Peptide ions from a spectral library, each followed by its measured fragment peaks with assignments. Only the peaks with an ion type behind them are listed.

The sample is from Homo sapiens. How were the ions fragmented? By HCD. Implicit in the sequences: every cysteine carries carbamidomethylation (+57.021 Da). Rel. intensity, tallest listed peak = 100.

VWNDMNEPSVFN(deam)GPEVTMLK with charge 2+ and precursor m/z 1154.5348
147.113:12 "y1"
286.154:18 "b2"
391.236:14 "y3"
400.201:9 "b3"
475.159:13 "internal-NDMN"
492.284:41 "y4"
515.222:30 "b4"
817.440:14 "y7"
872.333:11 "b7-NH3"
874.469:100 "y8"
889.341:41 "b7"
989.488:53 "y9"
1136.562:41 "y10"
1419.723:92 "y13"
Conf.: confident, 99%

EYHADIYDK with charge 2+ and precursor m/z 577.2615
84.045:7 "immonium E-H2O"
84.081:33 "immonium K-NH3"
86.097:54 "immonium L/I"
88.040:5 "immonium D"
101.108:5 "immonium K"
102.055:11 "a1"
110.072:74 "immonium H"
129.102:49 "y1-H2O"
130.086:36 "y1-NH3"
136.076:49 "immonium Y"
147.113:64 "y1"
209.104:13 "internal-HA"
244.128:11 "y2-H2O"
262.139:52 "y2"
265.118:44 "a2"
279.097:6 "internal-YD"
300.154:11 "internal-ADI"
301.128:7 "internal-YH"
324.130:14 "internal-HAD"
412.161:30 "b3-H2O"
425.202:22 "y3"
430.171:31 "b3"
431.209:100 "y7^2+"
437.214:10 "internal-HADI"
483.198:7 "b4-H2O"
501.210:6 "b4"
512.741:12 "y8^2+"
538.286:20 "y4"
568.256:64 "parent-H2O^2+"
598.226:34 "b5-H2O"
616.237:18 "b5"
653.315:20 "y5"
701.325:5 "a6"
711.312:18 "b6-H2O"
724.350:57 "y6"
729.319:16 "b6"
861.409:27 "y7"
989.395:9 "b8-H2O"
1007.407:5 "b8"
Conf.: confident, 99%

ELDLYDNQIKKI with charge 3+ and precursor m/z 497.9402
136.075:85 "immonium Y"
201.123:72 "internal-LD-CO"
215.138:75 "a2"
225.122:43 "b2-H2O"
229.116:19 "internal-LD"
242.185:7 "y2-H2O"
243.109:6 "internal-NQ"
243.132:10 "b2"
249.158:17 "internal-LY-CO"
251.101:9 "internal-YD-CO"
260.195:28 "y2"
277.151:4 "internal-LY"
279.096:17 "internal-YD"
340.148:24 "b3-H2O"
358.132:6 "internal-DNQ"
370.281:5 "y3-H2O"
372.240:23 "y6^2+"
388.288:27 "y3"
421.240:8 "y7-NH3^2+"
429.758:37 "y7^2+"
453.234:5 "b4-H2O"
471.216:9 "internal-DNQI"
501.376:24 "y4"
511.287:100 "y8^2+"
567.830:33 "y9^2+"
625.339:24 "y10^2+"
743.472:37 "y6"
858.501:50 "y7"
1021.562:26 "y8"
Conf.: confident, 99%

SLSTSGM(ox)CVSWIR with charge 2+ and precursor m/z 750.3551
133.043:4 "immonium C(cam)"
159.091:21 "immonium W"
161.092:9 "internal-ST-CO"
171.076:15 "internal-ST-H2O"
173.128:100 "a2"
175.119:34 "y1"
189.087:11 "internal-ST"
201.123:53 "b2"
270.144:16 "b3-H2O"
288.155:11 "b3"
288.202:18 "y2"
371.192:8 "b4-H2O"
458.224:3 "b5-H2O"
474.282:18 "y3"
484.227:4 "y7^2+"
524.259:3 "y9-CH4SO^2+"
556.256:6 "y9^2+"
561.313:46 "y4"
606.781:4 "y10^2+"
641.290:5 "y11-H2O^2+"
660.382:15 "y5"
820.412:33 "y6"
903.455:7 "y7-CH4SO"
960.469:24 "y8-CH4SO"
967.447:9 "y7"
1024.468:27 "y8"
1047.499:26 "y9-CH4SO"
1111.501:33 "y9"
1148.550:12 "y10-CH4SO"
1212.550:12 "y10"
1235.582:20 "y11-CH4SO"
1299.580:18 "y11"
Conf.: confident, 99%